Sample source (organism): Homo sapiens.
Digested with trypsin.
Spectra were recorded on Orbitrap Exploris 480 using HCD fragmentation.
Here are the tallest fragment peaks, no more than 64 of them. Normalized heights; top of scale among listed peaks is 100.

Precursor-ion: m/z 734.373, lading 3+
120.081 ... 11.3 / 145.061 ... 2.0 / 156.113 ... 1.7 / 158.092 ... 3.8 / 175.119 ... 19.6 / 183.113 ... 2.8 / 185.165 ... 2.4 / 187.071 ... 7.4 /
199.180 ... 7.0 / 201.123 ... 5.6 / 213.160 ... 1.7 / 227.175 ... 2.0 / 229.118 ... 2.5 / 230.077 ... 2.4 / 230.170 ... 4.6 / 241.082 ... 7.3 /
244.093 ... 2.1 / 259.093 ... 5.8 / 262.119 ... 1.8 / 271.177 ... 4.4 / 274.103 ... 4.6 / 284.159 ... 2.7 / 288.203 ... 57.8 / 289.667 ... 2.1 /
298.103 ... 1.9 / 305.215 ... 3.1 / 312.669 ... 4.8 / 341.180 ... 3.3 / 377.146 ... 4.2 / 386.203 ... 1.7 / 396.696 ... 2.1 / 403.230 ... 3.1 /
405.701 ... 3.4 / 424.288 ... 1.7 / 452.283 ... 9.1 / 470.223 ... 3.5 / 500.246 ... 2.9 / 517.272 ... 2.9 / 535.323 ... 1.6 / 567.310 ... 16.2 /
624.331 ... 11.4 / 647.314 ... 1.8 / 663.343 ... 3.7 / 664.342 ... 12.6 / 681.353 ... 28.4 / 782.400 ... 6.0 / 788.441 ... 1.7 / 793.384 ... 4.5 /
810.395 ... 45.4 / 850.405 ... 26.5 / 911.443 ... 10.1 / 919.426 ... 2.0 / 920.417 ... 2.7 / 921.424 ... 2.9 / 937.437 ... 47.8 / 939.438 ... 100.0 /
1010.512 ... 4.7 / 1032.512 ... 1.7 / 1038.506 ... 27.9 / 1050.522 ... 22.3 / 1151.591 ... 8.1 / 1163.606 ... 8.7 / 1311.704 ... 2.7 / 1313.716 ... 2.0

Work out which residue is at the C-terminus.
Arginine [R].

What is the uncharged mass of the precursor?
2200.097 Da, obtained as 3 × (m/z − 1.00728).

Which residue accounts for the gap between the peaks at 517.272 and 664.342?
The gap is 147.070, which matches phenylalanine (F), residue mass 147.068.

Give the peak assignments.
175.119 y1 +R | 288.203 y2 +L | 403.230 y3 +D | 517.272 y4 +N | 664.342 y5 +F | 793.384 y6 +E | 850.405 y7 +G | 937.437 y8 +S | 1050.522 y9 +I | 1163.606 y10 +L | 452.283 b1 +[TMTpro]-F | 567.310 b2 +D | 624.331 b3 +G | 681.353 b4 +G | 810.395 b5 +E | 939.438 b6 +E | 1038.506 b7 +V | 1151.591 b8 +L | 158.092 y1-NH3 | 271.177 y2-NH3 | 386.203 y3-NH3 | 500.246 y4-NH3 | 647.314 y5-NH3 | 919.426 y8-H2O | 920.417 y8-NH3 | 1032.512 y9-H2O | 663.343 b4-H2O | 921.424 b6-H2O | 424.288 a1 | 782.400 a5 | 911.443 a6 | 1010.512 a7 | 145.061 int(SG) | 183.113 int(IS-H2O) | 185.165 int(VL-CO) | 187.071 int(GE) | 199.180 int(LI-CO) | 201.123 int(IS) | 213.160 int(VL) | 227.175 int(LI) | 229.118 int(EV) | 230.077 int(ND) | 241.082 int(EE-H2O) | 244.093 int(GGE) | 259.093 int(EE) | 262.119 int(FN) | 274.103 int(SGE) | 377.146 int(FND) | 120.081 imm. F | 305.215 whole tag

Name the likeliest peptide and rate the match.
[TMTpro]-FDGGEEVLISGEFNDLR
Posterior probability: 0.99
Other contenders: n/a

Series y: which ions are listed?
y1, y2, y3, y4, y5, y6, y7, y8, y9 and y10.